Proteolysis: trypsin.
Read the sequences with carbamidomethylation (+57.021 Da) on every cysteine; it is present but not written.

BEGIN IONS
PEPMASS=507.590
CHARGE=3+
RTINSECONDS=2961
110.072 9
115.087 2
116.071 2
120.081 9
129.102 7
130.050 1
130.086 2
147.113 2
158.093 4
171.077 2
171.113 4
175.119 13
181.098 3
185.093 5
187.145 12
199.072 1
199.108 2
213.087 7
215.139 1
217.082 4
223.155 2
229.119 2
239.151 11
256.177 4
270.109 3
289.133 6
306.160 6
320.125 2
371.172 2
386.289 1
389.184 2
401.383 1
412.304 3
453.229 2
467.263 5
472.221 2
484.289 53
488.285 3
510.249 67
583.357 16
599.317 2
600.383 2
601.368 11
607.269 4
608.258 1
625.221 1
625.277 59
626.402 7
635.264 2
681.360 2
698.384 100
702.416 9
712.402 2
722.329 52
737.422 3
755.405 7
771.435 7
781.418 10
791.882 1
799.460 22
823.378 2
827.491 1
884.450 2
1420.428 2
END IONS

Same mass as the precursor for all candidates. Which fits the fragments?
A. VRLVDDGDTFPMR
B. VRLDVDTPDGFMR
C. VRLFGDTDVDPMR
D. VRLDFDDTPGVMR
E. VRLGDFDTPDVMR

VRLDVDTPDGFMR, choice B. Matches (b and y ions) = 7 for A, 11 for B, 3 for C, 4 for D and 3 for E.

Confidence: very high, 99%
Peak identities:
120.08	imm F
158.09	y1-NH3
171.11	int. TP-CO
175.12	y1
181.10	int. TP-H2O
185.09	int. PD-CO
199.07	int. DT-H2O
199.11	int. TP
213.09	int. PD
217.08	int. DT
229.12	int. LD
239.15	b2-NH3
256.18	b2
270.11	int. PDG
289.13	y2-NH3
306.16	y2
320.13	int. DGF
453.23	y3
467.26	b4-NH3
484.29	b4
510.25	y4
583.36	b5
607.27	y5-H2O
625.28	y5
681.36	b6-NH3
698.38	b6
722.33	y6
781.42	b7-H2O
823.38	y7